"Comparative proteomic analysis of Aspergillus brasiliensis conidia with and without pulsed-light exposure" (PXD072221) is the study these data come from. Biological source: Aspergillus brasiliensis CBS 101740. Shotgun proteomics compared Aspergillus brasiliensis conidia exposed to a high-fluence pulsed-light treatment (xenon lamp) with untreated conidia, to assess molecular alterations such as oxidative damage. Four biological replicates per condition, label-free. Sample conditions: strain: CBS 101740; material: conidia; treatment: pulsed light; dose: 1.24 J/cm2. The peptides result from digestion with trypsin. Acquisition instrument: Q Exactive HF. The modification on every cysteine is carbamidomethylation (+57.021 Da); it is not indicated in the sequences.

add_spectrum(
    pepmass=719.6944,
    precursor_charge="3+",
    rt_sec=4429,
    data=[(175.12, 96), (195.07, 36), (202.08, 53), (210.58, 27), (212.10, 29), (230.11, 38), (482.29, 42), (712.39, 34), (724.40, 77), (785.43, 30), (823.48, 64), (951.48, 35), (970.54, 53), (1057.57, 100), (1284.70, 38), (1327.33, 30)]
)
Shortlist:
- [Acetyl]-STQNSNAQNLSFVLEGIHR [0.90]
Share of listed intensity explained: 75%; Bonds covered: 7 of 18; Taxon: Aspergillus brasiliensis; Precursor neutral mass: 2156.061 Da
Identified fragments:
y1	175.12
int NS	202.08
int TQ-H2O	212.10
int TQ	230.11
y4	482.29
y6	724.40
y7	823.48
y8	970.54
y9	1057.57
y11	1284.70